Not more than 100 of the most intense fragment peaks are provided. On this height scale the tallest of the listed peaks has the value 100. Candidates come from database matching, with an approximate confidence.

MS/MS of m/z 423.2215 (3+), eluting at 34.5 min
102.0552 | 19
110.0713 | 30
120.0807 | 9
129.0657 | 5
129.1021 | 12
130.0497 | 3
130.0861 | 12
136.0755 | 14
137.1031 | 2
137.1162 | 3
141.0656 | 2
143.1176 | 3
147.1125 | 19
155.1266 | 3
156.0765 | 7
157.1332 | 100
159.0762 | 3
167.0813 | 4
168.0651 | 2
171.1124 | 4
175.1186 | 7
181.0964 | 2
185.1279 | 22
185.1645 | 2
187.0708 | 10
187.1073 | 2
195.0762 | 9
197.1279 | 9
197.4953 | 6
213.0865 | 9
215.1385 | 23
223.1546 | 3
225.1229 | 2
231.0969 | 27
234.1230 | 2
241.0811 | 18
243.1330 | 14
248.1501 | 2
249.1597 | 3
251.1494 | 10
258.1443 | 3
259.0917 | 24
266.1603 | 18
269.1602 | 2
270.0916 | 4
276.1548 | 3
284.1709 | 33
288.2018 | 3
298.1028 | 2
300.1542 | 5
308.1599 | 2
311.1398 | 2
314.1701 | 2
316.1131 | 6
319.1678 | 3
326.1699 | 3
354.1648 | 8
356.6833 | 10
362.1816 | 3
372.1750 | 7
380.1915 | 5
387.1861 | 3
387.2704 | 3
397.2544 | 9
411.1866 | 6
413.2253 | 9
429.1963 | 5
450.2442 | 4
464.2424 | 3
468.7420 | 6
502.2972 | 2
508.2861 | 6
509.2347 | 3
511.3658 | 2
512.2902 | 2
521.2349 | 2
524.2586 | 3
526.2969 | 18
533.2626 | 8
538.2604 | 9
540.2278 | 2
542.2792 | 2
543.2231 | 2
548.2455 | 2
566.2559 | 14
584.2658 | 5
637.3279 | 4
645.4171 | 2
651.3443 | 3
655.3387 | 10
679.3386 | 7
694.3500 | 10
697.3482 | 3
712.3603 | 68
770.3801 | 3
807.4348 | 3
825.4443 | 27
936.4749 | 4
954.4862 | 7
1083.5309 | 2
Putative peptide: ALEELGEELHK (99%)
Modifications: none | Chemical formula: C55H90N14O20 | Share of listed intensity explained: 76% | Organism: Homo sapiens | Precursor neutral mass: 1266.643 Da | Residues whose order the peaks leave open: A1-L2
Fragment ions:
mz,ion
147.1125,y1
284.1709,y2
397.2544,y3
526.2969,y4
655.3387,y5
712.3603,y6
356.6833,y6++
825.4443,y7
413.2253,y7++
954.4862,y8
1083.5309,y9
185.1279,b2
314.1701,b3
129.1021,y1-H2O
130.0861,y1-NH3
266.1603,y2-H2O
508.2861,y4-H2O
637.3279,y5-H2O
319.1678,y5-H2O++
694.3500,y6-H2O
807.4348,y7-H2O
936.4749,y8-H2O
468.7420,y8-H2O++
533.2626,y9-H2O++
157.1332,a2
143.1176,int. LG-CO
159.0762,int. GE-CO
171.1124,int. LG
187.0708,int. GE
215.1385,int. LE-CO
223.1546,int. LH-CO
225.1229,int. LE-H2O
231.0969,int. EE-CO
241.0811,int. EE-H2O
243.1330,int. LE
251.1494,int. LH
259.0917,int. EE
298.1028,int. GEE-H2O
300.1542,int. ELG
316.1131,int. GEE
354.1648,int. LEE-H2O
362.1816,int. ELH-H2O
372.1750,int. LEE
380.1915,int. ELH
429.1963,int. EELG
509.2347,int. EELH
102.0552,immonium E
110.0713,immonium H

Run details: Taxon: Homo sapiens. The enzyme used for digestion was trypsin. Precursor fragmentation: HCD.